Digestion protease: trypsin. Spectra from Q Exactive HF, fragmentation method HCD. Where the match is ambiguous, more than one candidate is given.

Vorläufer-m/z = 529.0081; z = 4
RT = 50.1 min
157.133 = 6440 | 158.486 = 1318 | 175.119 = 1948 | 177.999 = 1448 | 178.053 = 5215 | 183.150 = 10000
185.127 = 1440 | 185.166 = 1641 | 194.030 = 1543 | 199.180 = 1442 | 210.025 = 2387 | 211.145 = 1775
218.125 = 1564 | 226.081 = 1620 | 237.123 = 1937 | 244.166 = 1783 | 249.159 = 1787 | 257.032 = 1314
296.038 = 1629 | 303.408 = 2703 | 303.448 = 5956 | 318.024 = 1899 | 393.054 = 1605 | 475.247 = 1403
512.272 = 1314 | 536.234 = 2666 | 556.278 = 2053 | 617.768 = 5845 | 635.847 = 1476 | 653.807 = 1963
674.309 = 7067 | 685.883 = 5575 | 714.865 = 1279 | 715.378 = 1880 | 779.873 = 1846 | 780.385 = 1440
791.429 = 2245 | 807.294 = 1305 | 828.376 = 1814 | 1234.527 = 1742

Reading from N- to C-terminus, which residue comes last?
Arginine, symbol R.

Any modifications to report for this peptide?
No reportable modification.

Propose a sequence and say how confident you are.
1. AIENQPILYDQSHEHYR: 0.99

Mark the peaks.
  157.133 a(2)
  175.119 y(1)
  185.127 b(2)
  475.247 y(3)
  536.234 y(8)++
  556.278 b(5)
  617.768 y(9)++
  674.309 y(10)++
  828.376 y(6)
  1234.527 y(9)

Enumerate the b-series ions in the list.
b2 and b5.

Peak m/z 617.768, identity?
Ion: y(9)++. m/z: 617.768. Corresponds to the last 9 residues (YDQSHEHYR), charge 2+.

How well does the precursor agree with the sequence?
The calculated m/z comes out at 529.0079, for an error of +0.4 ppm.